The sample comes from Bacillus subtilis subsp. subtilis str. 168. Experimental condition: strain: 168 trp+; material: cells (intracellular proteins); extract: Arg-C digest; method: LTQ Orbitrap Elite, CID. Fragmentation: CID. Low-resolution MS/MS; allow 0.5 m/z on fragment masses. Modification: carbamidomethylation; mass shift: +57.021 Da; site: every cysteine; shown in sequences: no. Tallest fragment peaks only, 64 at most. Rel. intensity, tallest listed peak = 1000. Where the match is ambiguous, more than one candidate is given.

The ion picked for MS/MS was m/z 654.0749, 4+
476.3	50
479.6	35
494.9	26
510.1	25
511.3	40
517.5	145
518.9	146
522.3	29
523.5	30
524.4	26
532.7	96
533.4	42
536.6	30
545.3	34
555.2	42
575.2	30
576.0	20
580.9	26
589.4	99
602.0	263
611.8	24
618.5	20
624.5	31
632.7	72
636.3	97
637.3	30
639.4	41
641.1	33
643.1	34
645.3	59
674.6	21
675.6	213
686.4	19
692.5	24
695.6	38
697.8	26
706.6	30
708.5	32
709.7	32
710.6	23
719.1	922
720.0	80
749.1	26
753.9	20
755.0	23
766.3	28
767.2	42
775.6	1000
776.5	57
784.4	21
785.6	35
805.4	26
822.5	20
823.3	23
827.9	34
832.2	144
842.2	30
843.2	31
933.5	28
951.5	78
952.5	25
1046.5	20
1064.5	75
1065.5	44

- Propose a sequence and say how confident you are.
  MKMMDANEIISFIQNSTKSTPVK, almost certain

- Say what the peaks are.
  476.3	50 n/a
479.6	35 n/a
494.9	26 n/a
510.1	25 n/a
511.3	40 n/a
517.5	145 y14³⁺
518.9	146 n/a
522.3	29 b4
523.5	30 n/a
524.4	26 n/a
532.7	96 b9²⁺
533.4	42 n/a
536.6	30 n/a
545.3	34 n/a
555.2	42 n/a
575.2	30 n/a
576.0	20 n/a
580.9	26 n/a
589.4	99 b10²⁺
602.0	263 y11²⁺
611.8	24 n/a
618.5	20 n/a
624.5	31 n/a
632.7	72 n/a
636.3	97 y17³⁺
637.3	30 n/a
639.4	41 n/a
641.1	33 n/a
643.1	34 n/a
645.3	59 n/a
674.6	21 n/a
675.6	213 y12²⁺
686.4	19 n/a
692.5	24 n/a
695.6	38 n/a
697.8	26 n/a
706.6	30 n/a
708.5	32 n/a
709.7	32 n/a
710.6	23 n/a
719.1	922 y13²⁺
720.0	80 n/a
749.1	26 n/a
753.9	20 n/a
755.0	23 n/a
766.3	28 n/a
767.2	42 n/a
775.6	1000 y14²⁺
776.5	57 n/a
784.4	21 n/a
785.6	35 n/a
805.4	26 n/a
822.5	20 n/a
823.3	23 n/a
827.9	34 n/a
832.2	144 y15²⁺
842.2	30 n/a
843.2	31 n/a
933.5	28 n/a
951.5	78 b8
952.5	25 b8 13C
1046.5	20 n/a
1064.5	75 b9
1065.5	44 b9 13C

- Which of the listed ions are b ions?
  b4, b8, b9 and b10.

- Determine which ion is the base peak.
  The ion y14²⁺ gives the peak at m/z 775.6; it corresponds to the last 14 residues (ISFIQNSTKSTPVK), charge 2+.